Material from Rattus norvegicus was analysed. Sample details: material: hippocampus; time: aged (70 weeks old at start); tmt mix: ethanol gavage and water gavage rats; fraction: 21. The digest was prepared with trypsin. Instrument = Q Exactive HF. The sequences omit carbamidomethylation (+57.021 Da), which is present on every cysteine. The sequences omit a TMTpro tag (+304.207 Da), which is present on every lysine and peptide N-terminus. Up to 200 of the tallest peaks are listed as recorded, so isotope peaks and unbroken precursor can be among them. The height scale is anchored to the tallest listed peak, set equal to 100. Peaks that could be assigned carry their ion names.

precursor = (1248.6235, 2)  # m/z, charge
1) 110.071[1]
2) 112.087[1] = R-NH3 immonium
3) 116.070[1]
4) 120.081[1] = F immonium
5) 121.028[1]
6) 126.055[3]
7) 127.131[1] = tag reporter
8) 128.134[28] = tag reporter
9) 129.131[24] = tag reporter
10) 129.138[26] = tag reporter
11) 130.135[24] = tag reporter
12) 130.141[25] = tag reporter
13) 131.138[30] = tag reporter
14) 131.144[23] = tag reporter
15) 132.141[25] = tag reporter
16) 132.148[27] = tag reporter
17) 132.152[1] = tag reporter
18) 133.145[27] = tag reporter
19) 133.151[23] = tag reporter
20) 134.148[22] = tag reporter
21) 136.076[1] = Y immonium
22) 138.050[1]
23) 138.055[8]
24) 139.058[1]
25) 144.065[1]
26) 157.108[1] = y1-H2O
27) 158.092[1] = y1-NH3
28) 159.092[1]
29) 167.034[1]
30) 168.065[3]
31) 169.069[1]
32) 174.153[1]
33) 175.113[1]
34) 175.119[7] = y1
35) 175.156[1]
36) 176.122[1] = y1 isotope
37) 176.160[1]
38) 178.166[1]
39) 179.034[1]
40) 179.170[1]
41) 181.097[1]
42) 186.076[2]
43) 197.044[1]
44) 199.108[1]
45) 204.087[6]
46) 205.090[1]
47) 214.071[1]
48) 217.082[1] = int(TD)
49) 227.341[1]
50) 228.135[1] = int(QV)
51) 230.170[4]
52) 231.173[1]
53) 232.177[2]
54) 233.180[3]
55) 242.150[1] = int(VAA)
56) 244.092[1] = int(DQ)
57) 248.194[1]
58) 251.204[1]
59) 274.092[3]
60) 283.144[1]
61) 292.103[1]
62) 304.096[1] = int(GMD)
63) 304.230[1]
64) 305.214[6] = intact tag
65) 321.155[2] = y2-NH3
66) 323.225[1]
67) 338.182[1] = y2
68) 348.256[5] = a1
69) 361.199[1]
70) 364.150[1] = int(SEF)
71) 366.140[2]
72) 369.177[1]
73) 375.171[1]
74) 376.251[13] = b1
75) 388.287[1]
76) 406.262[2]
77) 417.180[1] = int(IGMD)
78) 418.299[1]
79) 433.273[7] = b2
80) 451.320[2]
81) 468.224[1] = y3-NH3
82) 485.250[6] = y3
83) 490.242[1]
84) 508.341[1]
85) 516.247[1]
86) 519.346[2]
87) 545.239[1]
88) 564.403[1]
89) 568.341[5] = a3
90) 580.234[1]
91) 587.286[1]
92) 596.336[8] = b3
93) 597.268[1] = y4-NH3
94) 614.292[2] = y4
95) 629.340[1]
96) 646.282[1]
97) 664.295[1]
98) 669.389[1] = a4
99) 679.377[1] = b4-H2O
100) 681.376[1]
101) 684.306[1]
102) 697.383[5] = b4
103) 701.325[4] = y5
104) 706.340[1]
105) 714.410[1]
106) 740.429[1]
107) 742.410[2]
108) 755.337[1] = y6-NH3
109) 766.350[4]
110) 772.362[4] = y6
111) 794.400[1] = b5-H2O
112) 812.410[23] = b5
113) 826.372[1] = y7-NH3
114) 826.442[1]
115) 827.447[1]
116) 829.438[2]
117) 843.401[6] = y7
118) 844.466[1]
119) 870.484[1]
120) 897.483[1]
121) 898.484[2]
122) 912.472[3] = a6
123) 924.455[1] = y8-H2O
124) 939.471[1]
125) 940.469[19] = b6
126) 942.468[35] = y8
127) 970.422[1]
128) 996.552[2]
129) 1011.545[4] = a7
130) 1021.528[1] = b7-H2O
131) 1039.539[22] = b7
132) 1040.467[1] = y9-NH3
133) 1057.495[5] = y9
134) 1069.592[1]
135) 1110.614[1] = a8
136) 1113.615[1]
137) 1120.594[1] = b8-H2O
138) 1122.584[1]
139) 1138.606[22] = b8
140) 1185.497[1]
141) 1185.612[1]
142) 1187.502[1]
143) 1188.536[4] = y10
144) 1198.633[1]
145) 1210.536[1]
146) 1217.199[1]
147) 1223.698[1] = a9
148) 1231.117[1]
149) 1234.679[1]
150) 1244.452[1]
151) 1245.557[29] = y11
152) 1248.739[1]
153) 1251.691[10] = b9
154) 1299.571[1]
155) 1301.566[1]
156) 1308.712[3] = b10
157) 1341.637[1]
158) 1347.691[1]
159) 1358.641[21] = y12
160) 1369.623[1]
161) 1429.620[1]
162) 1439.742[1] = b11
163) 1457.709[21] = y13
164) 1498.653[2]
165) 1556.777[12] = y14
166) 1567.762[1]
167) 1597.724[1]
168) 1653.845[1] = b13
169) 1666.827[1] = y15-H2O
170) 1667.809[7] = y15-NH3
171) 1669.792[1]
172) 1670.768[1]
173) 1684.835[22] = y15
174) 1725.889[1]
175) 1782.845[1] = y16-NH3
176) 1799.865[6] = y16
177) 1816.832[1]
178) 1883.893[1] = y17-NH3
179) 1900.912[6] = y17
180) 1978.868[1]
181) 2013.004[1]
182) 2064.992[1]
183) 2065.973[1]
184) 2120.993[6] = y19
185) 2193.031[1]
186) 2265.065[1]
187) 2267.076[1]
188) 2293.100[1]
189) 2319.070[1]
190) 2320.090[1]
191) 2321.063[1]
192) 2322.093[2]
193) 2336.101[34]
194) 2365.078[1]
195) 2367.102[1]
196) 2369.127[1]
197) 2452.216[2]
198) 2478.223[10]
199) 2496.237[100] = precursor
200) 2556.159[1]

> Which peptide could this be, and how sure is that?
AGYTDQVVIGMDVAASEFYR, 99%

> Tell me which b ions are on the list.
b1, b2, b3, b4, b5, b6, b7, b8, b9, b10, b11 and b13.